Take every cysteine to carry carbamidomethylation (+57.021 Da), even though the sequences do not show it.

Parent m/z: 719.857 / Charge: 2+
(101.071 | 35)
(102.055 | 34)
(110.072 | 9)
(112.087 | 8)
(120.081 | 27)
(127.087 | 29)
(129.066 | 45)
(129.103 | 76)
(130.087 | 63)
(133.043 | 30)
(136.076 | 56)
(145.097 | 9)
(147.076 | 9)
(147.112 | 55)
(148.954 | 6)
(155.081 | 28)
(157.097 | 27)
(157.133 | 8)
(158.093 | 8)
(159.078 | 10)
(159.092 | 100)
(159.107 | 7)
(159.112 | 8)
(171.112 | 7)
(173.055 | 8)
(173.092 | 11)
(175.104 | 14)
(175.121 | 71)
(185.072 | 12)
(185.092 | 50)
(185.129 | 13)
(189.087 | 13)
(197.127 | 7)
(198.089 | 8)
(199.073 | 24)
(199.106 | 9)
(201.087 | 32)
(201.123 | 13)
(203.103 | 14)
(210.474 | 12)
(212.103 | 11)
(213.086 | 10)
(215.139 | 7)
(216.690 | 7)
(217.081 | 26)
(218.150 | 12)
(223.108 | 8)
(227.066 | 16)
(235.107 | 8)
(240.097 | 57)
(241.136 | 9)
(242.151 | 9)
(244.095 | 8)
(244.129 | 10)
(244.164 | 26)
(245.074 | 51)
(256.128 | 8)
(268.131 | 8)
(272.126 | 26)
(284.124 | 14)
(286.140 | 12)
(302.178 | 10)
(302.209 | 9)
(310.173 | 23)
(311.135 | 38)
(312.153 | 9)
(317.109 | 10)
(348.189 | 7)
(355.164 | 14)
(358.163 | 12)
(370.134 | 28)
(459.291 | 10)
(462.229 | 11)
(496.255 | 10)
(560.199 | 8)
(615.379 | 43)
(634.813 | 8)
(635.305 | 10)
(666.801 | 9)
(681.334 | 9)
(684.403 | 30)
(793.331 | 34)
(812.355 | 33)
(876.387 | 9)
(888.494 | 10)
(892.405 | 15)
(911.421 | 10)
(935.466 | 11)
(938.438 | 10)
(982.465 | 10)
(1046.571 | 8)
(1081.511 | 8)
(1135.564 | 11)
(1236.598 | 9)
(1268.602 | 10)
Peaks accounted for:
147.112,y1
218.150,y2
459.291,y4
615.379,y6
888.494,y8
1135.564,y10
1236.598,y11
203.103,b2
129.103,y1-18
130.087,y1-17
201.123,y2-17
185.092,b2-18
286.140,b3-18
175.104,a2
101.071,imm. Q
133.043,imm. C(cam)
ID: TTTSCCLGVQLAK (confidence 99%)
Molecular formula: C58H103N17O21S2 | Calculated mass: 1437.6956 Da | Explained intensity: 25% | Cleavages seen: 7 of 12 | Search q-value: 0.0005 | Protein match: ArsA/GET3 Anion-transporting ATPase-like domain-containing protein (PTTT1_LOCUS19822, A0A8J9TKK7) | Location: 34-46 | Neutral mass: 1437.699 Da | Order not shown by the fragments: S4-C5, C6-L7, G8-V9, Q10-L11
Likely co-fragmented peptide: EDLWVSEDNNSK [z=2] - b2 245.074, y3 348.189, b3 358.163, y4 462.229, y7 793.331

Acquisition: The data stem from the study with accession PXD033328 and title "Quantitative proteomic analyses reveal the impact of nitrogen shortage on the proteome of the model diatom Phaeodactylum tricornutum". Species sampled: Phaeodactylum tricornutum. Digestion: trypsin. Tandem mass spectra were obtained on Q Exactive HF by means of HCD fragmentation.